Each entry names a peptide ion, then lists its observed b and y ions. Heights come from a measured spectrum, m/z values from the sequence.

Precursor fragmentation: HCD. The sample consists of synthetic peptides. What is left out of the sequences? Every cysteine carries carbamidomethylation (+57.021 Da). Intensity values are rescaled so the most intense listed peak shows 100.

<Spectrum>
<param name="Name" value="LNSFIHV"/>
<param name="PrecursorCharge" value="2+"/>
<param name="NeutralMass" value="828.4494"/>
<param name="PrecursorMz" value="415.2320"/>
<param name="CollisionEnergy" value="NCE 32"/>
<masses>255.1452 368.2292 716.3726 602.3297 228.1343 515.2977 118.0863 462.2347 315.1663</masses>
<heights>100 19 19 16 11 5 4 3 1</heights>
<ann>"y2+" "y3+" "y6+" "y5+" "b2+" "y4+" "y1+" "b4+" "b3+"</ann>
</Spectrum>

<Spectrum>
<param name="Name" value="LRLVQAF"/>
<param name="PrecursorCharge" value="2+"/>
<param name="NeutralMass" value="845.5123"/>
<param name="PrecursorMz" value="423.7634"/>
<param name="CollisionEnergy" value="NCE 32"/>
<masses>166.0863 610.4035 482.3449 681.4406 237.1234 270.1924 383.2765 305.7054 341.2239</masses>
<heights>100 77 50 32 21 9 9 3 2</heights>
<ann>"y1+" "b5+" "b4+" "b6+" "y2+" "b2+" "b3+" "b5++" "b6++"</ann>
</Spectrum>

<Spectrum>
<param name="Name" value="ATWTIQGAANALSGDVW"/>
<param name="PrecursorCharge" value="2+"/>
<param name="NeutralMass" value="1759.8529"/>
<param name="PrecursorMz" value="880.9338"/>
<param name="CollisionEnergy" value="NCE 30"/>
<masses>205.0972 1085.5375 304.1656 460.2191 829.4203 573.3031 676.3301 900.4574 1014.5003 701.3617 1457.7019 1198.6215 173.0921 563.2460 758.3832 1188.5643</masses>
<heights>100 58 54 42 22 16 16 15 15 12 12 11 10 10 10 7</heights>
<ann>"y1+" "b11+" "y2+" "b4+" "b8+" "b5+" "y6+" "b9+" "b10+" "b6+" "b15+" "b12+" "b2+" "y5+" "b7+" "y12+"</ann>
</Spectrum>